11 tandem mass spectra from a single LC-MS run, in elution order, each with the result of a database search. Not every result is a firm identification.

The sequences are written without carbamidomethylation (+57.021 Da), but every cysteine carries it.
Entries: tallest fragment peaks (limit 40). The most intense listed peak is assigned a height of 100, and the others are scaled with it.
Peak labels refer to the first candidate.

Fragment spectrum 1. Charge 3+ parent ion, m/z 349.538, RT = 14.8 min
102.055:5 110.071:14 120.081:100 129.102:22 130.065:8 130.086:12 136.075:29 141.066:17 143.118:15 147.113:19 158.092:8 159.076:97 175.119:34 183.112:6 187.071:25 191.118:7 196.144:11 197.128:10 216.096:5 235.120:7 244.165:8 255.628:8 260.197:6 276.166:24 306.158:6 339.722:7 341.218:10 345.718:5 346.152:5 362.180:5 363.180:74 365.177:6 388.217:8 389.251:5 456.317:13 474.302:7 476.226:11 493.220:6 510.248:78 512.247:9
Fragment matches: imm. E at 102.055, imm. H at 110.071, y1-H2O at 129.102, y1-NH3 at 130.086, y1 at 147.113, y2 at 260.197, y6²⁺ at 345.718, y4 at 456.317
Candidate sequences:
1. LNEPHPVLK | 0.80
2. something else | 0.20

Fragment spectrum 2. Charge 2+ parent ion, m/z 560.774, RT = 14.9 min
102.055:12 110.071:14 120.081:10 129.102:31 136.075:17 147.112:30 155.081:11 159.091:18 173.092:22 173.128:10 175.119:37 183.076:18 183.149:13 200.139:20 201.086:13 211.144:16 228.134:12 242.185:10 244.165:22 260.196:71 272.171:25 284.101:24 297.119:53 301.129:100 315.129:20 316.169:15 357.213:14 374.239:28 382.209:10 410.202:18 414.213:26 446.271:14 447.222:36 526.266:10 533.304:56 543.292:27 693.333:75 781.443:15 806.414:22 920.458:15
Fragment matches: a1 at 102.055, a2 at 173.092, y1 at 175.119, b2-H2O at 183.076, b2 at 201.086, b3-H2O at 297.119, b3 at 315.129, b4-H2O at 410.202, y4 at 446.271, y5 at 533.304, y6 at 693.333, y7 at 806.414, y8 at 920.458
Candidate sequences:
1. EANLCSSAIR | 0.99
Molecular formula: C44H77N15O17S
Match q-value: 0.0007

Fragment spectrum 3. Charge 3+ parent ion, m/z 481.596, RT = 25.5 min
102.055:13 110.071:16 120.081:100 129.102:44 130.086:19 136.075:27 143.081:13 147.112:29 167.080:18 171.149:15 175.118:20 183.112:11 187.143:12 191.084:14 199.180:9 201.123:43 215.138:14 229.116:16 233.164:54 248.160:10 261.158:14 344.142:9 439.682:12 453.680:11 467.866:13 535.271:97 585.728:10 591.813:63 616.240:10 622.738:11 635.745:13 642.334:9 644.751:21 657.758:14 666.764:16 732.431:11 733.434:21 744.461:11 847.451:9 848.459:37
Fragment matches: no ion series assigned
Candidate sequences: no peptide assigned

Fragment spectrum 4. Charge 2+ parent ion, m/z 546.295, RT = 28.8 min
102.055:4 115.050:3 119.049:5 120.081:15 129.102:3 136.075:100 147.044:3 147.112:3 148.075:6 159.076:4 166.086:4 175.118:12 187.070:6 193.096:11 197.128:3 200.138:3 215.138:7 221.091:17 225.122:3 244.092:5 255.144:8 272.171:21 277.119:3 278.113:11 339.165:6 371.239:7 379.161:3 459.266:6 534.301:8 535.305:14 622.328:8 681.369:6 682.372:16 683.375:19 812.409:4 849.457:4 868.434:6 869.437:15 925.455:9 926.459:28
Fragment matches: a1 at 102.055, imm. Y at 136.075, y1 at 175.118, a2 at 215.138, b2-H2O at 225.122, b3-H2O at 339.165, y4 at 459.266, y5 at 622.328, y7 at 849.457
Candidate sequences:
1. ELNLYANVR | 0.80
2. something else | 0.20

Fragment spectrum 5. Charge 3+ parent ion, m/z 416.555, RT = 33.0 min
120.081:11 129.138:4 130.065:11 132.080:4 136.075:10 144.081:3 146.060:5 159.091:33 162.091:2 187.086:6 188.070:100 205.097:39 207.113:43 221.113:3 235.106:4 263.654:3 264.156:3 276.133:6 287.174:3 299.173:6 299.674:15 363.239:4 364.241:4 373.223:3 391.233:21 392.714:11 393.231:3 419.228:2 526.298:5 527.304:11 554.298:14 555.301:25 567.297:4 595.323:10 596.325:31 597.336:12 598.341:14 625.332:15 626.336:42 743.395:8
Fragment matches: imm. F at 120.081, b3 at 299.173
Candidate sequences:
1. NALAATNRNFR | 0.25
2. NALNLASGANFR | 0.10
3. something else | 0.65

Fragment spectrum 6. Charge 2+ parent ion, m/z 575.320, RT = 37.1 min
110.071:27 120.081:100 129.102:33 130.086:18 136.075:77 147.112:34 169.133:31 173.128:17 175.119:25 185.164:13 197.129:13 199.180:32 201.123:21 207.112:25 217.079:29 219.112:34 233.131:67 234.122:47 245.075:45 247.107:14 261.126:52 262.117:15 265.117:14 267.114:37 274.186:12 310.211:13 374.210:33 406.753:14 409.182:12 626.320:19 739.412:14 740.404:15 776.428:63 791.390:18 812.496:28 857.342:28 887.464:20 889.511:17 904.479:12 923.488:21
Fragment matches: imm. F at 120.081, y1-H2O at 129.102, y1-NH3 at 130.086, y1 at 147.112, b2-CH4SO at 197.129, a2 at 233.131, b2 at 261.126, b3-CH4SO at 310.211, b3 at 374.210, y8 at 776.428, y9 at 889.511
Candidate sequences:
1. M(+15.99)ILPVGAASFK | 0.55
2. something else | 0.45

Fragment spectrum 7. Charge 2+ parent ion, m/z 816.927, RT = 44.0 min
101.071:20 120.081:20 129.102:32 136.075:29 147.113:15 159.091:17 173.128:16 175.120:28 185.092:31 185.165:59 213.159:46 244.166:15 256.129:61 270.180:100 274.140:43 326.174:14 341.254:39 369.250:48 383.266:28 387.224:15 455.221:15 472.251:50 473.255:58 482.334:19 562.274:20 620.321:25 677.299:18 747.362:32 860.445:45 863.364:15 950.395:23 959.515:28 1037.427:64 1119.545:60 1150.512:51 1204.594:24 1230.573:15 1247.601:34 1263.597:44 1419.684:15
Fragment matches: imm. W at 159.091, y1 at 175.120, a2 at 185.165, b2 at 213.159, b3 at 270.180, a4 at 341.254, b4 at 369.250, internal IGVI at 383.266, b5 at 482.334, y4 at 562.274, y5 at 677.299, y7 at 863.364, y8 at 950.395, y9 at 1037.427, y10 at 1150.512, y11 at 1263.597, y13 at 1419.684
Candidate sequences:
1. VIGVILSSADDSNWR selected as M+1 | 0.99
Molecular formula: C71H114N20O24
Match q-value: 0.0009

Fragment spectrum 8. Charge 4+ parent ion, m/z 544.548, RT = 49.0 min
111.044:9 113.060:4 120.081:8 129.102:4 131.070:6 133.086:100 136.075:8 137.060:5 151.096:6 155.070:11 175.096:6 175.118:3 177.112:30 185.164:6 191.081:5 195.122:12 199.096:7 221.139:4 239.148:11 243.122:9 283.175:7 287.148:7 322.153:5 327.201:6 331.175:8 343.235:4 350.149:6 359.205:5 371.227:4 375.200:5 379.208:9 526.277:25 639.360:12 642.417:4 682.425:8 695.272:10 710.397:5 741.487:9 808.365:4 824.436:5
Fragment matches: no ion series assigned
Candidate sequences: unidentified

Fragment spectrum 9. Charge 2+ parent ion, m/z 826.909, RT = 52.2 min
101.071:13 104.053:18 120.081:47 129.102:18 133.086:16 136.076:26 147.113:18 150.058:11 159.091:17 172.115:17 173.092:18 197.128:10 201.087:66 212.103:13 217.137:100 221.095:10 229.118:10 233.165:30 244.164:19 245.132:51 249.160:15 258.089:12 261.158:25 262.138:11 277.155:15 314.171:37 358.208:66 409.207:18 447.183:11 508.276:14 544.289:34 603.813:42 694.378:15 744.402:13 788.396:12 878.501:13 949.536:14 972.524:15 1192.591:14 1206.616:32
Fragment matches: imm. M at 104.053, imm. F at 120.081, y1-H2O at 129.102, y1 at 147.113, a2 at 217.137, b2 at 245.132, internal PC at 258.089, y2 at 262.138, y3 at 409.207, y4 at 508.276, y11²⁺ at 603.813, y6 at 694.378, y8 at 878.501, y9 at 949.536, y11 at 1206.616
Candidate sequences:
1. MLSDPCAALSVVFDK | 0.99
Molecular formula: C72H117N17O23S2
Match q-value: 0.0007

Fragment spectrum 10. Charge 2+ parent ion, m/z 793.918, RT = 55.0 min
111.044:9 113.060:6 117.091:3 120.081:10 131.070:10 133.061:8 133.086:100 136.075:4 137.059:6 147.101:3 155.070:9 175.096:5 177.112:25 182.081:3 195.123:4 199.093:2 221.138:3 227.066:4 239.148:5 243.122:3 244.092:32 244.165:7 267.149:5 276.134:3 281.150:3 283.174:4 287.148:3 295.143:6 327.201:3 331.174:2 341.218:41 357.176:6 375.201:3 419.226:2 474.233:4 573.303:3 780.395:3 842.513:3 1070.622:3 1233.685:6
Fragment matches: imm. F at 120.081, imm. Y at 136.075, y1 at 182.081, a2 at 267.149, y2 at 281.150, b2 at 295.143
Candidate sequences:
1. FFLSPGLAPTFQVY | 0.35
2. something else | 0.65

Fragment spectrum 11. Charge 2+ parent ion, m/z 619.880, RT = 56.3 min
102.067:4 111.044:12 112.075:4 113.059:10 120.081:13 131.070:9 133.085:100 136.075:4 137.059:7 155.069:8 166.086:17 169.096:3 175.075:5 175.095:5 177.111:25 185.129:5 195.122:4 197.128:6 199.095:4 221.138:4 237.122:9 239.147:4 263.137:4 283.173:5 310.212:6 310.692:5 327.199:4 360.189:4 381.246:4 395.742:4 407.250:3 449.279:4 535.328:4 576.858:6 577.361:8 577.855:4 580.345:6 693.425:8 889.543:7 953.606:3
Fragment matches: imm. F at 120.081, y1 at 166.086, y2 at 237.122, y4 at 449.279, b6 at 580.345, b7 at 693.425, b9 at 889.543
Candidate sequences:
1. GPQLALLPVLAF | 0.99
Molecular formula: C61H99N13O14
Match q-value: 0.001

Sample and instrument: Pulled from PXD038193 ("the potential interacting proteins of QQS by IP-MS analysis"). Taxon: Arabidopsis thaliana. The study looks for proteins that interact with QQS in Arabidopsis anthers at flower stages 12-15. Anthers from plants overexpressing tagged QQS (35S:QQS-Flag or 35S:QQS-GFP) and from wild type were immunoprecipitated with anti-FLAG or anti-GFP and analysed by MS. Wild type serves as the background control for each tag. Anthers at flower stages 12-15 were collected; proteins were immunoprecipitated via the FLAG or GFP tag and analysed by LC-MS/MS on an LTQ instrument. Sample details: material: anthers; time: flower stage 12-15; genotype: QQS overexpression (35S:QQS-Flag); extract: anti-FLAG immunoprecipitation. Digest: trypsin. Mass spectrometer: LTQ. Fragmentation method: HCD.